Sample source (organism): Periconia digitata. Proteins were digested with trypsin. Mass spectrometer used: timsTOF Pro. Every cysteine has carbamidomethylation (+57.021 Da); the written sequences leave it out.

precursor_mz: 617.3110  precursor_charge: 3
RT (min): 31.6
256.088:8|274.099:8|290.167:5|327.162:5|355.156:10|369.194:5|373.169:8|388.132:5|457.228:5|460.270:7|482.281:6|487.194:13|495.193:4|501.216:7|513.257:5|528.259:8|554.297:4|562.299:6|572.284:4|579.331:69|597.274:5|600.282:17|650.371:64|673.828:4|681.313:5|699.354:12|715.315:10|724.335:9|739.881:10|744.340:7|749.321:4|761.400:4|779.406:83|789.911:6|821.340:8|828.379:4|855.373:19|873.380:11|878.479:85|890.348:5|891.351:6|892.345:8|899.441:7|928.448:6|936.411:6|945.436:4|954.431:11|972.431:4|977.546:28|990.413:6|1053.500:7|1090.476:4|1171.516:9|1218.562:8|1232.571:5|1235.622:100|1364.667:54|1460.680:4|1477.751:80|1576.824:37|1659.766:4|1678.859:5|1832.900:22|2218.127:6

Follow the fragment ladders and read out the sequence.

The neutral mass of the precursor (m/z 617.3110, 3+) is 1848.911 Da.

y ions read from the C-terminal end; the starting point is water plus a proton (19.018):
y? 369.194: +350.176 = a gap that this step does not resolve
y? 482.281: +113.087 = L/I
y? 579.331: +97.050 = P
y? 650.371: +71.040 = A
y? 779.406: +129.035 = E
y? 878.479: +99.073 = V
y? 977.546: +99.067 = V
y? 1235.622: +258.076 = possibly E + E
y? 1364.667: +129.045 = E
y? 1477.751: +113.084 = L/I
y? 1576.824: +99.073 = V
Going from the last y ion to the whole peptide (MH+): 273.09 = a gap that fits S + W (order open)

With a proton (1.007) as the starting point, the b ladder from the N-terminus reads:
b? 274.099: +273.092 = a gap that fits S + W (order open)
b? 373.169: +99.070 = V
b? 744.340: +371.171 = a gap that this step does not resolve
b? 873.380: +129.040 = E
b? 972.431: +99.051 = V

Between the cleavages of b 744.340 and y 1235.622, by the precursor mass: 129.04 = E

So far the sequence reads [273.092]VLEEEVVEAPL[350.176], with masses in place of the unread parts. L is written for L/I.

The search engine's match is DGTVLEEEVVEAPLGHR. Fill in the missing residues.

273.092 Da is DGT, whose residues add up to 273.096.
350.176 Da is GHR, whose residues add up to 350.181.
Its calculated mass is 1848.922 Da, and the precursor gives 1848.911.

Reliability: very high
Peak annotations:
256.088: b(3)-H2O
274.099: b(3)
290.167: y(5)++
355.156: b(4)-H2O
369.194: y(3)
373.169: b(4)
388.132: int. EEE
457.228: int. EEVV
482.281: y(4)
501.216: int. LEEE
562.299: y(5)-NH3
579.331: y(5)
597.274: b(6)-H2O
650.371: y(6)
673.828: y(12)-H2O++
744.340: b(7)
761.400: y(7)-H2O
779.406: y(7)
855.373: b(8)-H2O
873.380: b(8)
878.479: y(8)
954.431: b(9)-H2O
972.431: b(9)
977.546: y(9)
1053.500: b(10)-H2O
1235.622: y(11)
1364.667: y(12)
1477.751: y(13)
1576.824: y(14)